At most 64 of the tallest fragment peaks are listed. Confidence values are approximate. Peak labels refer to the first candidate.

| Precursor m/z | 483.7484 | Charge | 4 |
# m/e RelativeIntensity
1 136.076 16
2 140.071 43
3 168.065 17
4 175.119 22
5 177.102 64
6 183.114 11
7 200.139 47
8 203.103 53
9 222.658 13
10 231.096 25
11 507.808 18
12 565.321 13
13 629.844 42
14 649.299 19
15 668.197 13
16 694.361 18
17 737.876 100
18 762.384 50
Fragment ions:
| m/z | ion |
|---|---|
| 737.876 | y12^2 |
| 203.103 | a2 |
| 629.844 | y10^2 |
| 231.096 | b2 |
| 175.119 | y1 |
| 694.361 | y11^2 |
| 507.808 | y8^2 |
| 565.321 | y9^2 |
| 222.658 | y3^2 |
Matches:
1. TENLSEEDALKEEIRR (prob. 0.99)
Modifications: none; Elemental formula: C79H134N24O32; Share of listed intensity explained: 52%; Bonds covered: 8 of 15; Taxon: Caenorhabditis elegans; Precursor neutral mass: 1930.964 Da; Order not fixed by the main ion series: T1-E2, N3-L4, A9-E13, I14-R15

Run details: The sample is from Caenorhabditis elegans. Sample details: material: whole animals, neuronal proteins labelled by TurboID; genotype: pkc-1(nj3) loss of function; pan-neuronal TurboID; time: young adult; extract: streptavidin-enriched proteins, total peptides. Proteins were digested with trypsin. The fragmentation method was HCD, and the measurements were made on Q Exactive HF.